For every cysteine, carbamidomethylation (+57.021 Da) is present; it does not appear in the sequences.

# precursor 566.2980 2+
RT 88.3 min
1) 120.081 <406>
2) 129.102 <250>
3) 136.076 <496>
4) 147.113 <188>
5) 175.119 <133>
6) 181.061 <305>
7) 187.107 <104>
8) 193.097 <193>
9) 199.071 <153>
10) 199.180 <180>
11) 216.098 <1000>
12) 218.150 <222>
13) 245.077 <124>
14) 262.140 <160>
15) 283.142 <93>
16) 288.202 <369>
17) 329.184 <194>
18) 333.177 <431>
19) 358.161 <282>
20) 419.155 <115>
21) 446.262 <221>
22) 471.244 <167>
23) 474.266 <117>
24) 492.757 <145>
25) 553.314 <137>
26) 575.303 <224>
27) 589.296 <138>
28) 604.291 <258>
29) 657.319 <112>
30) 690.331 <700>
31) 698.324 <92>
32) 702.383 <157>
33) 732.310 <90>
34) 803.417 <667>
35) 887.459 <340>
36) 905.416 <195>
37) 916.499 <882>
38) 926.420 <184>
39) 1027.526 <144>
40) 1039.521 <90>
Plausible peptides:
  SQLIDELADK - confident
Modified residues: none
Intensity explained: 55%
Backbone bonds with an ion: 8 of 9
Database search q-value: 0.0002
Protein: Cohesin subunit SA-2 (STAG2, Q8N3U4)
Protein positions: 655-664
Taxon: Homo sapiens
Measured neutral mass: 1130.581 Da
Order taken from the database: S1-Q2
Assigned peaks:
b(2)	216.10
y(8)	916.50
y(6)	690.33
y(7)	803.42
y(3)	333.18
int IDE	358.16
y(1)-H2O	129.10
y(5)	575.30
y(4)	446.26
b(3)	329.18
y(1)	147.11
int LIDE	471.24
y(2)	262.14
b(2)-NH3	199.07
y(9)-NH3	1027.53
int DE	245.08

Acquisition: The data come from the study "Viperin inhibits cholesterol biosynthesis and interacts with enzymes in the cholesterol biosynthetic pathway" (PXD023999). The origin of the sample is Homo sapiens. Recorded for this sample: strain: HEK293T; material: cells; genotype: 3x-FLAG-viperin overexpression; treatment: anti-FLAG pull-down; extract: anti-FLAG immunoprecipitation. enzyme=trypsin. Setup: Orbitrap Fusion, HCD.